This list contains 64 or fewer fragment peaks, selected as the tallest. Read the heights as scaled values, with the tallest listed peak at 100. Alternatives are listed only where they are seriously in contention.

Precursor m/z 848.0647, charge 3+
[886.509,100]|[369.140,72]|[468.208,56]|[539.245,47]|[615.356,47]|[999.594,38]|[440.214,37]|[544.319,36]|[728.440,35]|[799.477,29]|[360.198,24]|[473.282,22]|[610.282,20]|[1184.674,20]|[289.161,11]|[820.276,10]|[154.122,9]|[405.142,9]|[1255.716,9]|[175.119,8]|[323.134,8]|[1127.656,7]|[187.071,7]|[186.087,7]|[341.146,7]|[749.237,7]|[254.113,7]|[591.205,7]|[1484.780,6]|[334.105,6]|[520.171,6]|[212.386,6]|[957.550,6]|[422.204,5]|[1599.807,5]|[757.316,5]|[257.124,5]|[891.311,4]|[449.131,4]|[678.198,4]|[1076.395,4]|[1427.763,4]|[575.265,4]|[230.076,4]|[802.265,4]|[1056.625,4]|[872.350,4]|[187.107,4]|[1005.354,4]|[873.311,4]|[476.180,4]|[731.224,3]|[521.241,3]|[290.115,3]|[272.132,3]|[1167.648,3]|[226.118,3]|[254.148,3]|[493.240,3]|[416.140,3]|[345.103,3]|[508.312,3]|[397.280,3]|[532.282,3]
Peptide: [-17.0265]-QAADVAAM[+15.9949]DADGGDAGQISALAALANR
Confidence: 99%
Next best: -
Precursor error: -1.7 ppm
Intensity explained: 85%
Cleavages seen: 23 of 26
From protein: CP-type G domain-containing protein (CHLRE_12g533050v5, A0A2K3D4Y7)
Position in protein: 94-120
Residues whose order the peaks leave open: Q1-A3, G13-D14
Annotation:
mz,ion
175.119,y(1)
186.087,internal-GQ
187.071,internal-AD
226.118,a(3)
230.076,internal-DGG
254.113,b(3)
257.124,internal-AGQ
272.132,y(2)-17
289.161,y(2)
290.115,internal-AAM[+15.9949]
334.105,internal-AM[+15.9949]D
341.146,a(4)
345.103,internal-DGGD
360.198,y(3)
369.140,b(4)
405.142,internal-AAM[+15.9949]D
440.214,a(5)
449.131,internal-M[+15.9949]DAD
468.208,b(5)
473.282,y(4)
539.245,b(6)
544.319,y(5)
610.282,b(7)
615.356,y(6)
728.440,y(7)
757.316,b(8)
799.477,y(8)
872.350,b(9)
886.509,y(9)
999.594,y(10)
1127.656,y(11)
1167.648,y(12)-17
1184.674,y(12)
1255.716,y(13)
1427.763,y(15)
1484.780,y(16)
1599.807,y(17)

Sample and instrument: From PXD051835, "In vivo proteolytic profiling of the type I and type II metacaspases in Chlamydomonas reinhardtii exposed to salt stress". The sample was prepared from Chlamydomonas reinhardtii. Experimental condition: material: cells; extract: N-terminal peptides enriched by strong cation exchange; mix: wild type (light label) and metacaspase mutant (heavy label). Enzyme used for proteolysis: trypsin. Measured on Q Exactive HF (HCD).